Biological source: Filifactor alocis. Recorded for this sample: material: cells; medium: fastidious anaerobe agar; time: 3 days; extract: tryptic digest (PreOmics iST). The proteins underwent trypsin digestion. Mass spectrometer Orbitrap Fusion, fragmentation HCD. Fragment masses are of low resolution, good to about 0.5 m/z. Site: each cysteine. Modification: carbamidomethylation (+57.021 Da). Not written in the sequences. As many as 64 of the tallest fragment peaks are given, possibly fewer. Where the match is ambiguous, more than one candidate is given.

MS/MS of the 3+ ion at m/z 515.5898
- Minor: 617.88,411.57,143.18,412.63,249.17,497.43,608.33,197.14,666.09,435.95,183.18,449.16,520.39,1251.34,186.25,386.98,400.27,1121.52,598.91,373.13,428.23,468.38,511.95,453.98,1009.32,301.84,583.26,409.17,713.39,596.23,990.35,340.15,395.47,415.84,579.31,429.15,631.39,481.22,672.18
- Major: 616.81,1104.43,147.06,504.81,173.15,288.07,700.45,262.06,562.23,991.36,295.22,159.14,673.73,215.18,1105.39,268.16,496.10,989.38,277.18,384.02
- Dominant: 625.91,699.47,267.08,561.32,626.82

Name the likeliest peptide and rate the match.
1. FFELWREQFDK (secure, 99%)

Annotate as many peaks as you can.
- 625.91: y9^2+
- 699.47: y10^2+
- 267.08: a2
- 561.32: y8^2+
- 616.81: y9-H2O^2+
- 147.06: y1
- 504.81: y7^2+ or b7^2+
- 262.06: y2
- 295.22: b2
- 159.14: imm W
- 277.18: b2-H2O
- 411.57: y6^2+ or y9-H2O^3+
- 666.09: y5
- 1121.52: y8
- 409.17: y3

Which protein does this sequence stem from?
Poly(3-hydroxyalkanoate) polymerase subunit PhaE (phaE, D6GU10), residues 220 to 230.

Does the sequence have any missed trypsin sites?
n = 1; after R6.

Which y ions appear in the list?
y1, y2, y3, y5, y8, y9 and y10.